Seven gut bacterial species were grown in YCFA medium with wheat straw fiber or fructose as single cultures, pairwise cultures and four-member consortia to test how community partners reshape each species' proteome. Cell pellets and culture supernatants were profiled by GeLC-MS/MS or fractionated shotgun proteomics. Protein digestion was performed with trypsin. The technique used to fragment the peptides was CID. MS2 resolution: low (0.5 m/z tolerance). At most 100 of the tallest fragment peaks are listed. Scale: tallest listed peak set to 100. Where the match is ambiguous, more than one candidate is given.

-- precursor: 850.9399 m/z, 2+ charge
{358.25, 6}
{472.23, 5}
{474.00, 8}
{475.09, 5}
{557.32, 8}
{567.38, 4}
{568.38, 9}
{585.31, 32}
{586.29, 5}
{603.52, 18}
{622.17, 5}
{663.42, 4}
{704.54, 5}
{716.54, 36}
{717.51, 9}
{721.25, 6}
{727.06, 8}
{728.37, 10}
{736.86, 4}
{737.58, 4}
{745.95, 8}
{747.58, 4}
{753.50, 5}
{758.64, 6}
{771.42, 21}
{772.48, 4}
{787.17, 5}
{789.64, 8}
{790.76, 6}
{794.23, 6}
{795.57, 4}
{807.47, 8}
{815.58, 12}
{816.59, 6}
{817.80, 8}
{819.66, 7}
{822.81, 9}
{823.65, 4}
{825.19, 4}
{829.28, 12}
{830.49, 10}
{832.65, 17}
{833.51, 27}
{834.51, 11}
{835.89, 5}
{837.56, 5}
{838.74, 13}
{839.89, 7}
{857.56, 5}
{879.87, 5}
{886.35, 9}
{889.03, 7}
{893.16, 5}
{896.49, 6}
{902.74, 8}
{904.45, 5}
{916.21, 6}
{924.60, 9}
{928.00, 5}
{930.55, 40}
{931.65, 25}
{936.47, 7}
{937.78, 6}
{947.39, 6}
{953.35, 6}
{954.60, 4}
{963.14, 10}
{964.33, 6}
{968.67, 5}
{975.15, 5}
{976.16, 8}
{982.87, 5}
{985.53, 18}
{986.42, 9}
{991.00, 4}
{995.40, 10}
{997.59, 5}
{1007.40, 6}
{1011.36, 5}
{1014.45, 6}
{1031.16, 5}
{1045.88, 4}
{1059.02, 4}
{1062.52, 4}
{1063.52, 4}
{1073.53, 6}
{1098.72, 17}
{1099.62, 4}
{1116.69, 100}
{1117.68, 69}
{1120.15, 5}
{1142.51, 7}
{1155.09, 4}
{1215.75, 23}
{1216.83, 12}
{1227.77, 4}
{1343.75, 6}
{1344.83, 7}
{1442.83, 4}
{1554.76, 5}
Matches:
1. LDEQVWDVLEDVIK 99%
PTMs: none | Molecular formula: C77H121N17O26 | Calculated monoisotopic mass: 1699.8669 Da | Precursor error: -1.0 ppm | Bond coverage: 9 of 13 | Protein match: DNA-directed RNA polymerase subunit beta' (rpoC, A0A1M5ZRN0)
Annotation: 603.52 y5 | 716.54 y6 +L | 815.58 y7 +V | 930.55 y8 +D | 1116.69 y9 +W | 1215.75 y10 +V | 1343.75 y11 +Q | 358.25 b3 +LDE | 585.31 b5 +QV | 771.42 b6 +W | 886.35 b7 +D | 985.53 b8 +V | 1098.72 b9 +L | 1227.77 b10 +E | 1554.76 b13 +DVI | 567.38 b5-18 | 568.38 b5-17 | 753.50 b6-18 | 557.32 a5 | 586.29 b5+i | 717.51 y6+i | 772.48 b6+i | 816.59 y7+i | 931.65 y8+i | 986.42 b8+i | 1117.68 y9+i | 1216.83 y10+i